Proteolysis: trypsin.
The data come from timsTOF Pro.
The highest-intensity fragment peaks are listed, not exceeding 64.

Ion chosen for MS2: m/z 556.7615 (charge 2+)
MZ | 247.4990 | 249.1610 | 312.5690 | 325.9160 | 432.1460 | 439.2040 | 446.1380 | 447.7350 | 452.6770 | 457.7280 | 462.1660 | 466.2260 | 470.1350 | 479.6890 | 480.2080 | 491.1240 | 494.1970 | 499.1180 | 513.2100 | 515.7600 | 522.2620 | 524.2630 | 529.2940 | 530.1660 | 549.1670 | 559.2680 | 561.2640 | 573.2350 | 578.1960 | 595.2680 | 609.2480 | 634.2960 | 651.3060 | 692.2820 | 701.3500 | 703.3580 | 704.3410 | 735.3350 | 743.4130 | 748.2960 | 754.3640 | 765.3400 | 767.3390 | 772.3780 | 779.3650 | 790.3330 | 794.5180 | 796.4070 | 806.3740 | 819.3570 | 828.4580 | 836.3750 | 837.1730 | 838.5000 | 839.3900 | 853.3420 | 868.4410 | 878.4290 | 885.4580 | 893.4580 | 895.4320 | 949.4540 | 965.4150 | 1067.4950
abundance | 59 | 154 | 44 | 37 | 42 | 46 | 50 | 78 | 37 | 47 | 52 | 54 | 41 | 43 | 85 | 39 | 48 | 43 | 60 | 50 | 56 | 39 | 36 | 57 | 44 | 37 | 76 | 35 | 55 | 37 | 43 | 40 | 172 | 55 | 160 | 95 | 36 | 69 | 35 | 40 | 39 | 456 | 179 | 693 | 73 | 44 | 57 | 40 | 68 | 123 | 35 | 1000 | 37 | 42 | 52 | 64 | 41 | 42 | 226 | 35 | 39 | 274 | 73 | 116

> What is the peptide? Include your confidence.
YLANEM[+15.9949]DLK
Confidence: high
Close rivals: -

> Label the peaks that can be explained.
836.3750 -> y7, 772.3780 -> y7-CH4SO, 765.3400 -> y6, 949.4540 -> y8, 651.3060 -> y5, 701.3500 -> y6-CH4SO, 249.1610 -> a2, 819.3570 -> y7-NH3, 853.3420 -> b7, 522.2620 -> y4, 466.2260 -> y8-H2O 2+, 462.1660 -> internal-ANEM[+15.9949]

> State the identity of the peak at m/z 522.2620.
m/z 522.2620 is y4: the last 4 residues (MDLK), charge 1+.